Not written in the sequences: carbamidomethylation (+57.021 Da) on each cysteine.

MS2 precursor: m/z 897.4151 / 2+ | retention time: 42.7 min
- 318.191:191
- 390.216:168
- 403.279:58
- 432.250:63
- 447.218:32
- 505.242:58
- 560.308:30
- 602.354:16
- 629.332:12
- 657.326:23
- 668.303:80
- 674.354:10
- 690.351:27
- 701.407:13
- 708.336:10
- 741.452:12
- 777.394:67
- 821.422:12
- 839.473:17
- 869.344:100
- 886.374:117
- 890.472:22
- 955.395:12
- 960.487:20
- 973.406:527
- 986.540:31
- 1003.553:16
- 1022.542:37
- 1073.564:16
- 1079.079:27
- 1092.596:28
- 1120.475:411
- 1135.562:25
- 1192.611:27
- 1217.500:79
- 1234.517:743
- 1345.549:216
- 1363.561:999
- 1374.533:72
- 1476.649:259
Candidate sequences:
1. LGFIENFSW(diox)YDAGSR - 90%
Mods: dioxidation on W9
Chemical formula: C82H112N20O26
Calculated mass: 1792.8057 Da
Explained intensity: 82%
Cleavages seen: 9 of 14
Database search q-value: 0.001
Observed mass: 1792.816 Da
Residues the ladder does not order: L1-F3, A12-R15
Labelled peaks:
- 318.191:191 = ?
- 390.216:168 = y4+
- 403.279:58 = ?
- 432.250:63 = ?
- 447.218:32 = ?
- 505.242:58 = y5+
- 560.308:30 = b5+
- 602.354:16 = ?
- 629.332:12 = ?
- 657.326:23 = b6-NH3+
- 668.303:80 = y6+
- 674.354:10 = b6+
- 690.351:27 = ?
- 701.407:13 = ?
- 708.336:10 = ?
- 741.452:12 = ?
- 777.394:67 = ?
- 821.422:12 = b7+
- 839.473:17 = ?
- 869.344:100 = y7-NH3+
- 886.374:117 = y7+
- 890.472:22 = ?
- 955.395:12 = y8-H2O+
- 960.487:20 = ?
- 973.406:527 = y8+
- 986.540:31 = ?
- 1003.553:16 = ?
- 1022.542:37 = ?
- 1073.564:16 = ?
- 1079.079:27 = ?
- 1092.596:28 = ?
- 1120.475:411 = y9+
- 1135.562:25 = ?
- 1192.611:27 = ?
- 1217.500:79 = y10-NH3+
- 1234.517:743 = y10+
- 1345.549:216 = y11-H2O+
- 1363.561:999 = y11+
- 1374.533:72 = ?
- 1476.649:259 = y12+

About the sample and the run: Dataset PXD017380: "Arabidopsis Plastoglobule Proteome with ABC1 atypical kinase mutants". Taxonomy: Arabidopsis thaliana. Sample conditions: strain: Col-0; time: 2.5 weeks growth; medium: soil, 16 hour photoperiod. Cleavage enzyme: trypsin. The experiment used Q Exactive as its mass spectrometer.